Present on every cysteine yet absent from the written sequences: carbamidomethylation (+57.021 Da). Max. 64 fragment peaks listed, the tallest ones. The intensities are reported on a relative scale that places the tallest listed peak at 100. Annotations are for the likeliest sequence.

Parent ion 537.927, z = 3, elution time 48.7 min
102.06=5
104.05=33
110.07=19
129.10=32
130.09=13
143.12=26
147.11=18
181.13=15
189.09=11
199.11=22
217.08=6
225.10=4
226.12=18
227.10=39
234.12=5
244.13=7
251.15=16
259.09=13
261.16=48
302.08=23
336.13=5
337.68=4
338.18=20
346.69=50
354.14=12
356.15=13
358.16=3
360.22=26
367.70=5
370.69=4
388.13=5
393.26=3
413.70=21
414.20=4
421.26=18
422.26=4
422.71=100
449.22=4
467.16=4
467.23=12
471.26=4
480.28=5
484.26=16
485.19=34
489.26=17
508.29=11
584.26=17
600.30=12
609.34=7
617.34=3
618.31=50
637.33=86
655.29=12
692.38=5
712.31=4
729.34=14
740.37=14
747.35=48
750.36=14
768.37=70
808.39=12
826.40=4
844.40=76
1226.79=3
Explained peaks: 147.11: y1, 261.16: y2, 360.22: y3, 489.26: y4, 618.31: y5, 747.35: y6, 844.40: y7, 422.71: y7^2+, 421.26: b4, 508.29: b5, 637.33: b6, 768.37: b7, 129.10: y1-H2O, 130.09: y1-NH3, 244.13: y2-NH3, 471.26: y4-H2O, 600.30: y5-H2O, 729.34: y6-H2O, 826.40: y7-H2O, 413.70: y7-H2O^2+, 414.20: y7-NH3^2+, 750.36: b7-H2O, 143.12: a2, 393.26: a4, 609.34: a6, 740.37: a7, 189.09: internal SE-CO, 199.11: internal PE-CO, 217.08: internal SE, 225.10: internal HS, 227.10: internal PE, 251.15: internal IH, 259.09: internal EE, 336.13: internal HSE-H2O, 354.14: internal HSE, 356.15: internal PEE, 358.16: internal EEV, 388.13: internal EEE, 485.19: internal PEEE, 584.26: internal PEEEV, 102.06: E immonium, 104.05: M immonium, 110.07: H immonium
Best candidate: GIIHSEMPEEEVNK
How sure: almost certain
Other possibilities: none
Modified residues: none
Formula: C68H110N18O25S
Intensity explained: 82%
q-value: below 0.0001
Observed mass: 1610.759 Da
Order not shown by the fragments: G1-H4

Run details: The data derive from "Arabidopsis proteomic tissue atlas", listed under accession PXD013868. Taxon: Arabidopsis thaliana. The sample: strain: Columbia-0; genotype: wild type. Proteins were proteolysed with trypsin. Setup: Q Exactive HF, HCD.